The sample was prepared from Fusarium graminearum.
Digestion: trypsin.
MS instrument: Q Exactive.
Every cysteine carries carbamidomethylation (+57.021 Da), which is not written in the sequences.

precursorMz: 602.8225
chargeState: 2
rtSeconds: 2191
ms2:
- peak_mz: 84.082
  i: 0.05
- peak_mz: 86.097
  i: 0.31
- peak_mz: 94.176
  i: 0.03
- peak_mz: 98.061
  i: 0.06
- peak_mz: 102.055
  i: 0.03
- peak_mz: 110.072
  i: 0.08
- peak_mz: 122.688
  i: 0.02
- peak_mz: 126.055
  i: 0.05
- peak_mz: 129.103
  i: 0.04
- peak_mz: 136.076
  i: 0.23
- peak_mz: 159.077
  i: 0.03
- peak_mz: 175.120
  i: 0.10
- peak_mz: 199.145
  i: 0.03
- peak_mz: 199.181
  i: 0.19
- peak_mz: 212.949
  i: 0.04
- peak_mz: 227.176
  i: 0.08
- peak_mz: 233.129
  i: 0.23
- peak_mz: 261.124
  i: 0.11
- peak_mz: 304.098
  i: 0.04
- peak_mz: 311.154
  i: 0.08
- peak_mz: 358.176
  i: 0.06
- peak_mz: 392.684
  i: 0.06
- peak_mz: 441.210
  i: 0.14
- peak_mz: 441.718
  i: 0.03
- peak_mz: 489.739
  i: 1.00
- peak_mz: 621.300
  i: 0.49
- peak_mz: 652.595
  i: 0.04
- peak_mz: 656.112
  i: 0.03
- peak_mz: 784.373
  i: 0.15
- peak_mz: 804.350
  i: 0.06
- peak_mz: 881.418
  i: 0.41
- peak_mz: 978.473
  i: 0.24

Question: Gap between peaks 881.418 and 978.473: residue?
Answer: They sit 97.055 apart, and that matches proline (P) (residue mass 97.053).

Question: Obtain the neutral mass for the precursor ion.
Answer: Mass (neutral) 1203.630 Da, computed as (m/z − 1.00728) × 2.

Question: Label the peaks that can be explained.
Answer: 175.120 [y(1) +R], 621.300 [y(5)], 311.154 [y(5)(2+)], 392.684 [y(6)(2+) +Y], 881.418 [y(7) +P], 441.210 [y(7)(2+)], 978.473 [y(8) +P], 489.739 [y(8)(2+)], 227.176 [b(2) +II], 199.181 [a(2)], 233.129 [int. PY-28], 261.124 [int. PY], 358.176 [int. PPY], 86.097 [immonium L/I], 102.055 [immonium E], 136.076 [immonium Y]

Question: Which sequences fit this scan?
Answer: IIPPYPYGER
Certainty: 0.99
Other possibilities: n/a